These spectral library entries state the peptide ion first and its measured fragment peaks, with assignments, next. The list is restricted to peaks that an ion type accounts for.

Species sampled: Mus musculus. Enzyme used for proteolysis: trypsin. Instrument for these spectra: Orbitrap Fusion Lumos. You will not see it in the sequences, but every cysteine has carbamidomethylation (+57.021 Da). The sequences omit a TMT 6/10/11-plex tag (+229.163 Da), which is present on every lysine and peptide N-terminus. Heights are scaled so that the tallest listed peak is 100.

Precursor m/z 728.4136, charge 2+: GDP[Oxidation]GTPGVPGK
155.081	2	internal-PG
230.170	31	intact tag
254.150	2	internal-PGV
259.197	2	a1
272.124	2	internal-P[Oxidation]GT
287.191	5	b1
376.275	16	y1
402.218	69	b2
433.296	4	y2
515.266	2	b3
525.266	2	internal-P[Oxidation]GTPGV
530.349	100	y3
544.292	2	a4
572.287	7	b4
629.418	4	y4
645.340	16	a5
655.324	8	b5-18
673.335	21	b5
686.440	2	y5
719.408	6	parent-18(2+)
783.492	31	y6
799.414	3	a7
827.409	20	b7
884.540	2	y7
898.482	20	a8
926.477	24	b8
1054.608	17	y9
ID confidence: 90%

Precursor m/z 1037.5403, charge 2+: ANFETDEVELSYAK
230.170	100	intact tag
273.212	23	a1
301.207	45	b1
376.275	35	y1
387.254	13	a2
415.250	33	b2
447.312	34	y2
534.323	27	a3
562.318	16	b3
610.375	28	y3
663.365	22	a4
691.361	37	b4
697.407	35	y4
792.406	9	b5
810.491	30	y5
907.435	63	b6
939.533	25	y6
1107.546	8	a8
1135.547	35	b8
1167.644	11	y8
1236.593	9	a9
1264.588	51	b9
1282.672	11	y9
1377.669	13	b10
1383.719	9	y10
1464.713	8	b11
1512.750	8	y11
1609.747	11	b12-18
ID confidence: 99%

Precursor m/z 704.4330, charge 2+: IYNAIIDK
230.170	100	intact tag
315.259	27	a1
343.254	30	b1
349.151	9	internal-YNA
376.275	66	y1
462.234	5	internal-YNAI
478.321	4	a2
491.302	16	y2
506.317	13	b2
592.364	6	a3
604.386	29	y3
620.360	31	b3
663.402	13	a4
691.397	37	b4
695.921	5	parent-17(2+)
717.470	8	y4
776.486	4	a5
788.506	9	y5
804.480	28	b5
902.550	10	y6
917.564	7	b6
1032.590	19	b7
1065.613	23	y7
ID confidence: 99%